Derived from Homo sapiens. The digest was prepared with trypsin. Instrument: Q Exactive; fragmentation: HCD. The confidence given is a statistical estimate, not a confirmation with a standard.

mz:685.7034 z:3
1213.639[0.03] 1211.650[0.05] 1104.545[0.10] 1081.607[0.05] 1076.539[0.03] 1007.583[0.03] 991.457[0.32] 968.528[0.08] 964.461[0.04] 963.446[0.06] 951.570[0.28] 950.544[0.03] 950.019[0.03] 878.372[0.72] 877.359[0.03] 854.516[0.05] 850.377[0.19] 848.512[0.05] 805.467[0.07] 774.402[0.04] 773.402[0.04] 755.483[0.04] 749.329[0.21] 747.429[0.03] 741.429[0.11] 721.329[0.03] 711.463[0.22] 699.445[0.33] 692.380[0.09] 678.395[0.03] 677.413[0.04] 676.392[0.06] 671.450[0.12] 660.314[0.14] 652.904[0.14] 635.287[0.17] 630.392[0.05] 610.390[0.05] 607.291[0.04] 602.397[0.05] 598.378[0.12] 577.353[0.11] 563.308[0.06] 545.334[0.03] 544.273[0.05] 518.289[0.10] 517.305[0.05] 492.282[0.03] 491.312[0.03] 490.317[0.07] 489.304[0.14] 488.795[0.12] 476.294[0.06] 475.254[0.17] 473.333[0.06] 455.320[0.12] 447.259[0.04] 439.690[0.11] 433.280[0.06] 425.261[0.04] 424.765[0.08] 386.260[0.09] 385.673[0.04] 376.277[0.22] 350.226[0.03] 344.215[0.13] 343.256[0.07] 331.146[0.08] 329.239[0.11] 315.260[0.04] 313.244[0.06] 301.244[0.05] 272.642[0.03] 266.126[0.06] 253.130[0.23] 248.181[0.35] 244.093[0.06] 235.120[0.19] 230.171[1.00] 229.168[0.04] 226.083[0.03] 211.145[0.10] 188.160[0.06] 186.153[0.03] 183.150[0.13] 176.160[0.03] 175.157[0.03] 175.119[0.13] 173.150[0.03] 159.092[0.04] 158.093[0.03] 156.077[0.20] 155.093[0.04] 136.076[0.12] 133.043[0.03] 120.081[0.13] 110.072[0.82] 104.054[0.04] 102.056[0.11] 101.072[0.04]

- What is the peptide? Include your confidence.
  (tmt)-NMC(cam)NELLPIMK(tmt)PH
Confidence: high

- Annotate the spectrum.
  y1 = 156.077; y2 = 253.130; y3 = 610.390; y4 = 741.429; y5 = 854.516; y6 = 951.570; b1 = 344.215; b2 = 475.254; b3 = 635.287; b4 = 749.329; b5 = 878.372; b6 = 991.457; b7 = 1104.545; y2-H2O = 235.120; a2 = 447.259; a3 = 607.291; a5 = 850.377; int PIMK(tmt) = 699.445; immonium E = 102.056; immonium M = 104.054; immonium H = 110.072; immonium C(cam) = 133.043; intact tag = 230.171

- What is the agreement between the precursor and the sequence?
  The calculated value is m/z 685.7033, and the resulting error is +0.1 ppm.

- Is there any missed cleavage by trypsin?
  No missed cleavages.